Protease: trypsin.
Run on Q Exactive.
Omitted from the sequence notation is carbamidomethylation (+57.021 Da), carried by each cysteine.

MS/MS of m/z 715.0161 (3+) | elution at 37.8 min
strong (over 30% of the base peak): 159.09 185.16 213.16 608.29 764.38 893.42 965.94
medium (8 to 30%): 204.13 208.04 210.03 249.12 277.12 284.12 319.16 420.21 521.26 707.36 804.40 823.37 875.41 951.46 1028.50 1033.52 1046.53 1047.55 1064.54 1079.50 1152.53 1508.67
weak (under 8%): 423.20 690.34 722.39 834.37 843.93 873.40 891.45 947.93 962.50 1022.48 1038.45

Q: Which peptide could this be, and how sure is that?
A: VLADVHSGPSTWEGVSTTDGK
Estimated probability: 99%

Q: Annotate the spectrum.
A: immonium W (159.09), a2 (185.16), y2 (204.13), b2 (213.16), y3 (319.16), y4 (420.21), ADVH internal (423.20), y5 (521.26), y6 (608.29), b13++ (690.34), y7 (707.36), b7 (722.39), y8 (764.38), y16++ (823.37), y9-H2O (875.41), y9 (893.42), y19++ (965.94), y20++ (1022.48), b11-H2O (1046.53), b11 (1064.54), y10 (1079.50), y15 (1508.67)

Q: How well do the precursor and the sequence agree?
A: m/z calculated: 715.0149. Resulting error: +1.7 ppm.

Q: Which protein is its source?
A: Trehalose-phosphatase/glycoside hydrolase (RAM_44495, A0A9R0UDW9), residues 153 to 173.

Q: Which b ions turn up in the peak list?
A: b2, b7, b11 and b13.

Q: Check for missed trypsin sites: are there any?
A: The peptide contains none.